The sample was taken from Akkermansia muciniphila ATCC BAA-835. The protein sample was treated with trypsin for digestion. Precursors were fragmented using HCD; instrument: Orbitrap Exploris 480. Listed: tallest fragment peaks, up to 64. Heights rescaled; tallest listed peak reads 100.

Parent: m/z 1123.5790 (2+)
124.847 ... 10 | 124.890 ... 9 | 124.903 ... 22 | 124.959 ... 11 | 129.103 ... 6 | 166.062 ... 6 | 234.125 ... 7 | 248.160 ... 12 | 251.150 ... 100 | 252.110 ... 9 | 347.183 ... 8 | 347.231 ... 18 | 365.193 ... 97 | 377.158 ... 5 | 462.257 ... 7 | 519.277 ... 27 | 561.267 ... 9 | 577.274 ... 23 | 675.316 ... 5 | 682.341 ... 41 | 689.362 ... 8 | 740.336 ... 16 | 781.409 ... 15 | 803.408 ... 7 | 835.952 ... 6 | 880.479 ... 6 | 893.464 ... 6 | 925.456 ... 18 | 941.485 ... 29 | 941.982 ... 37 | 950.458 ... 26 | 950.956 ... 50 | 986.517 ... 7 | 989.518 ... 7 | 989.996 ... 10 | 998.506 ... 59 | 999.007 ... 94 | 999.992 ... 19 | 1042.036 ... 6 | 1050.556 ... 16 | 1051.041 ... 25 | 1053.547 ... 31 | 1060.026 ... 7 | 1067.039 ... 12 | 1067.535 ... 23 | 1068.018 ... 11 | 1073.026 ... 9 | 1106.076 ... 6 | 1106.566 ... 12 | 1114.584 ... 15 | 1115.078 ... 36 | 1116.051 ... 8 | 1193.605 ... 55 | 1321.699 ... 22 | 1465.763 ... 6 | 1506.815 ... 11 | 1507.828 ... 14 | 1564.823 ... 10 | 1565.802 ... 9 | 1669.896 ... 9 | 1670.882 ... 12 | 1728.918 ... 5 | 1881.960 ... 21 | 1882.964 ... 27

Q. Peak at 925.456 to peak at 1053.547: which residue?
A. The residue mass of lysine (K) is 128.095, which matches the gap of 128.091.

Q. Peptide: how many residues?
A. Peptide length = 20 residues.

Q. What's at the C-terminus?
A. The residue is lysine (K).

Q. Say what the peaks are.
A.
  251.150 b2
  365.193 b3
  999.007 y18^2+ isotope
  998.506 y18^2+
  1193.605 y11
  950.956 b17^2+ isotope
  682.341 y6
  941.982 y17^2+ isotope
  1053.547 b9
  941.485 y17^2+
  1882.964 y17 isotope
  519.277 y5
  950.458 b17^2+
  1067.535 y19^2+ isotope
  577.274 b5
  1321.699 y12
  1881.960 y17
  999.992 b18^2+
  925.456 b8
  347.231 y3
  740.336 b6
  781.409 y7
  1507.828 y14 isotope
  1067.039 y19^2+
  248.160 y2
  1506.815 y14
  989.996 y18-17^2+
  1564.823 b14
  1669.896 y15
  561.267 PDYGK internal
  252.110 HN internal
  689.362 PDYGKK internal
  347.183 b3-18
  462.257 y4
  880.479 y8
  129.103 y1-18

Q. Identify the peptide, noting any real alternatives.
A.
1) LHNPDYGKKPSEVVYGDVTK | 0.99

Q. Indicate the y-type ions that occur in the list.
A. y2, y3, y4, y5, y6, y7, y8, y11, y12, y14, y15, y17, y18 and y19.

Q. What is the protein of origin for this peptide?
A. DNA-directed RNA polymerase subunit beta' (rpoC, B2UQY1), residues 561 to 580.

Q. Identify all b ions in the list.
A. b2, b3, b5, b6, b8, b9, b14, b17 and b18.

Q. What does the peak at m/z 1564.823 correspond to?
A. Assignment for m/z 1564.823: b14, i.e. the first 14 residues (LHNPDYGKKPSEVV), charge 1+.